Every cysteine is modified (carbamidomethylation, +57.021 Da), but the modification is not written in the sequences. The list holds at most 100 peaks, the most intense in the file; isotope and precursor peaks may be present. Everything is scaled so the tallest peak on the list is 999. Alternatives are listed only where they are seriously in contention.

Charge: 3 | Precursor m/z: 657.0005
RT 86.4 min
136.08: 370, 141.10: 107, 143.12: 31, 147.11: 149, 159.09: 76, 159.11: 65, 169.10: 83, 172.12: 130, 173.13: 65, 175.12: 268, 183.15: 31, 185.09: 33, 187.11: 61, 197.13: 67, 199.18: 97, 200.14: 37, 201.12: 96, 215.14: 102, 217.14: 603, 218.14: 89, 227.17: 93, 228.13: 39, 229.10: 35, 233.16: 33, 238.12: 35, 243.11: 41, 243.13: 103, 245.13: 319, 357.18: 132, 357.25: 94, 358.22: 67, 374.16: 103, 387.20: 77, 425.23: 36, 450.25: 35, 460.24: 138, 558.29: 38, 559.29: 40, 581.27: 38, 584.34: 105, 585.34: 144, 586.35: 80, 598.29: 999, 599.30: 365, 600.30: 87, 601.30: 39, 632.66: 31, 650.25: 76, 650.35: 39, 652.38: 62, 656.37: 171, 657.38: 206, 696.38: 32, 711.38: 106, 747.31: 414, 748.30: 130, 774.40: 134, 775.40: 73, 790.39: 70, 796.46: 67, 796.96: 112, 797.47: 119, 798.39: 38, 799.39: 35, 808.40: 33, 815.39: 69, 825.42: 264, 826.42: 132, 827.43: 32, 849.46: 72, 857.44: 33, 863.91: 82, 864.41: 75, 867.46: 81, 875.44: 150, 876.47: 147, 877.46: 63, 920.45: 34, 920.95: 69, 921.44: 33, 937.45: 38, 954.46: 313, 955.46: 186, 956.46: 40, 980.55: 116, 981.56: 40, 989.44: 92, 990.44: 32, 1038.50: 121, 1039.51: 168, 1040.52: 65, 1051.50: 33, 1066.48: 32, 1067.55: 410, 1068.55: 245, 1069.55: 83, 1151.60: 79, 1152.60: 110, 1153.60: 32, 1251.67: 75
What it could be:
- LRDPAVQSLLEPGECER [probable, 90%]
Mods: only the fixed ones | Elemental formula: C82H137N25O29S | Mass error: +3.1 ppm | Intensity explained: 12% | Bond coverage: 6 of 16 | Protein's organism: Mus musculus | Neutral mass: 1967.980 Da | Order not shown by the fragments: L1-V6, Q7-S8, L10-E11, G13-E16
Annotation:
m/z 175.12: y1
m/z 374.16: y6 2+
m/z 425.23: b8-H2O 2+
m/z 650.25: y5
m/z 652.38: b6
m/z 747.31: y6
m/z 849.46: b8-H2O
m/z 867.46: b8
m/z 980.55: b9
m/z 989.44: y8
m/z 990.44: y8 13C
Another precursor seems to contribute: APSVETMVLYTGEKPSEK, 3+, precursor 656.00. Ions: y1 147.11, b2 169.10, y4 460.24, y7 774.40, b8 815.39, y8 875.44, y9 1038.50, y10 1151.60

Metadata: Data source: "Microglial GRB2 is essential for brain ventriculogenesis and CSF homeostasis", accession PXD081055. Species: Mus musculus. Recorded for this sample: material: whole brain; genotype: wild type (Grb2 fl/fl control). Enzyme: trypsin. MS2 spectra: HCD, acquired on Q Exactive Plus.